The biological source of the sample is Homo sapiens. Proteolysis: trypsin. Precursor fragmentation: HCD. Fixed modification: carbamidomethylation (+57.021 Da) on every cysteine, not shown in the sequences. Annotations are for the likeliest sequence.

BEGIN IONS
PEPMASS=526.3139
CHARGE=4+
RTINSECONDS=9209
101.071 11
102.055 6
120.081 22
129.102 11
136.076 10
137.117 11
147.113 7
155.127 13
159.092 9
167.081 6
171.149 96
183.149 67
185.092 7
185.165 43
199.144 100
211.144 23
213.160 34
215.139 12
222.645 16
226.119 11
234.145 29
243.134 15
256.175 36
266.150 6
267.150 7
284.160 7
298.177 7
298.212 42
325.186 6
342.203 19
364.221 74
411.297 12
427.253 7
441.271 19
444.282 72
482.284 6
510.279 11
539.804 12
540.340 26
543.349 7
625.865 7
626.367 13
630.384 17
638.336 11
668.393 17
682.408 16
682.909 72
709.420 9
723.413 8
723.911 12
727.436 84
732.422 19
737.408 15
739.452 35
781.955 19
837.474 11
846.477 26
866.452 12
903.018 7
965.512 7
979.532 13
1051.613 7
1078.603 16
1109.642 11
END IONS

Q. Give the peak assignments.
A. [(147.113, "y1 +K"), (234.145, "y2 +S"), (444.282, "y4 +PI"), (222.645, "y4(2+)"), (543.349, "y5 +V"), (630.384, "y6 +S"), (727.436, "y7 +P"), (364.221, "y7(2+)"), (668.393, "y12(2+)"), (732.422, "y13(2+) +Q"), (781.955, "y14(2+) +V"), (846.477, "y15(2+) +E"), (903.018, "y16(2+) +L"), (199.144, "b2 +VV"), (298.212, "b3 +V"), (411.297, "b4 +L"), (540.340, "b5 +E"), (129.102, "y1-H2O"), (427.253, "y4-NH3"), (709.420, "y7-H2O"), (723.413, "y13-H2O(2+)"), (723.911, "y13-NH3(2+)"), (837.474, "y15-H2O(2+)"), (171.149, "a2"), (167.081, "internal-PS-H2O"), (183.149, "internal-PI-CO"), (185.092, "internal-PS"), (185.165, "internal-VL-CO"), (211.144, "internal-PI"), (213.160, "internal-VL"), (215.139, "internal-LE-CO"), (226.119, "internal-PQ"), (243.134, "internal-LE"), (266.150, "internal-VPS-H2O"), (284.160, "internal-VPS"), (298.177, "internal-PIS"), (325.186, "internal-PQV"), (342.203, "internal-VLE"), (441.271, "internal-VVLE"), (510.279, "internal-QQRP"), (101.071, "Q immonium"), (102.055, "E immonium")]

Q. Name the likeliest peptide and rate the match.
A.
  VVVLEVQQRPQVPSVPISK	99%